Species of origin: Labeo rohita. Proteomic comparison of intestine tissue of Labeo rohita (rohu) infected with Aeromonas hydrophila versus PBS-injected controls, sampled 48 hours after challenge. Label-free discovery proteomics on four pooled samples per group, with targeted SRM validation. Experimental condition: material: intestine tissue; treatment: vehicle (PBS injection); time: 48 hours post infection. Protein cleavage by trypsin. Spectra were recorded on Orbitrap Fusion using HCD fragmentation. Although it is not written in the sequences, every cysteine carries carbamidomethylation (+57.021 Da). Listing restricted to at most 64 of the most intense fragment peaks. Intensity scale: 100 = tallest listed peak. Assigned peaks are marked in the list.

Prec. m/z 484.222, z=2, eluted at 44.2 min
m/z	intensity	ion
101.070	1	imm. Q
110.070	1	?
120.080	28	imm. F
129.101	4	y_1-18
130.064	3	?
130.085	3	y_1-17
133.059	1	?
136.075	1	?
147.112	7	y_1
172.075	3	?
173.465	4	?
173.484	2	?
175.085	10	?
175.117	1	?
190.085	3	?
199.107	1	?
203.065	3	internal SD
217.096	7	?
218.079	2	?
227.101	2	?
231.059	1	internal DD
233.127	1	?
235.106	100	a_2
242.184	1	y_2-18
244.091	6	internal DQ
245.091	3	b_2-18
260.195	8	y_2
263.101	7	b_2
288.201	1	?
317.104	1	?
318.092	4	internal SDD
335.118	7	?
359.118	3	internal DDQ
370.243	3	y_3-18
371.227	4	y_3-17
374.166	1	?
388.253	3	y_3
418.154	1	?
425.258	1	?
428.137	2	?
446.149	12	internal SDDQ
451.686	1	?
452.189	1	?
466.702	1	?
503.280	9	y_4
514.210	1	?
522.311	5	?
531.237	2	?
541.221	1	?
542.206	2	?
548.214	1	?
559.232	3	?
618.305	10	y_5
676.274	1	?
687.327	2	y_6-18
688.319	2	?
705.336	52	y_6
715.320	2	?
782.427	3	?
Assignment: DFSDDQLK (firm, 99%)
Intensity explained: 76%; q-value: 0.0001; Precursor neutral mass: 966.429 Da
Further peaks fit a co-eluting peptide: AHSHDQPEFVPYPHLR, 4+, precursor 483.24. Ions: y_1 175.12, y_2 288.20, y_3 425.26, y_4 522.31, b_5 548.21, b_6 676.27, y_6 782.43